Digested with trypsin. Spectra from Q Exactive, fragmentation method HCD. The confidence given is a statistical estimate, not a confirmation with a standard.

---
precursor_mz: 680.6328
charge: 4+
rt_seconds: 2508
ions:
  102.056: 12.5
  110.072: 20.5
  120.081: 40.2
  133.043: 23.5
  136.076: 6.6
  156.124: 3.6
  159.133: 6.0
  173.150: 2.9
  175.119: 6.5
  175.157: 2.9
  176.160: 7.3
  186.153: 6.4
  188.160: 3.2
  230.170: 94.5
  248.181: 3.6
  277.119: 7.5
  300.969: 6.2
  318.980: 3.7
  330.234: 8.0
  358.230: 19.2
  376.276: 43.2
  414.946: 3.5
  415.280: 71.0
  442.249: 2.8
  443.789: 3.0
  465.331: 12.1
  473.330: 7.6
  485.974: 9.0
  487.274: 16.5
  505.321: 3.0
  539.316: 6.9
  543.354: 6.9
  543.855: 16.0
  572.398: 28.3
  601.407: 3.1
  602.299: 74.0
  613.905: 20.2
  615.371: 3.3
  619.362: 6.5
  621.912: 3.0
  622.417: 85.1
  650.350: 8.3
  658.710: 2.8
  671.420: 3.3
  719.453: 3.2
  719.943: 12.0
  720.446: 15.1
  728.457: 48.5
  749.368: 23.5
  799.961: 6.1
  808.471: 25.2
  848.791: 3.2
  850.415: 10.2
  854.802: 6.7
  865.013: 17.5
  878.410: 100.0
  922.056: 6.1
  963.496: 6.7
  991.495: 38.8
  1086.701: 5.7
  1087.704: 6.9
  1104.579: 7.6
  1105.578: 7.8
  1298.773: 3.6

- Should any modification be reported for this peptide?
  Yes, it is modified: a TMT 6/10/11-plex tag on the N-terminus, carbamidomethylation on C8, a TMT 6/10/11-plex tag on K14 and a TMT 6/10/11-plex tag on K17.

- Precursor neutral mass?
  Mass (neutral) 2718.502 Da, computed as (m/z − 1.00728) × 4.

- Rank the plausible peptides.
  #1 (tmt)-QEDFELLC(cam)PDGTRK(tmt)PVK(tmt) - 0.99

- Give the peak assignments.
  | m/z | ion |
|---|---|
| 102.056 | imm. E |
| 120.081 | imm. F |
| 133.043 | imm. C(cam) |
| 230.170 | whole tag |
| 277.119 | FE internal |
| 330.234 | a1 |
| 358.230 | b1 |
| 376.276 | y1 |
| 415.280 | y7+++ |
| 465.331 | y4++ |
| 485.974 | y9+++ |
| 487.274 | b2 |
| 539.316 | y10+++ |
| 572.398 | y3 |
| 602.299 | b3 |
| 613.905 | y7-NH3++ |
| 622.417 | y7++ |
| 671.420 | y8-NH3++ |
| 719.453 | y9-H2O++ |
| 719.943 | y9-NH3++ |
| 720.446 | y9-NH3++ M+1 |
| 728.457 | y9++ |
| 749.368 | b4 |
| 799.961 | y10-NH3++ |
| 808.471 | y10++ |
| 850.415 | a5 |
| 865.013 | y11++ |
| 878.410 | b5 |
| 963.496 | a6 |
| 991.495 | b6 |
| 1104.579 | b7 |
| 1105.578 | b7 M+1 |

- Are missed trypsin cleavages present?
  1; cleavage was missed after R13.

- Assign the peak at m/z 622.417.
  The ion y7++ accounts for m/z 622.417: the last 7 residues (GTRKPVK), charge 2+.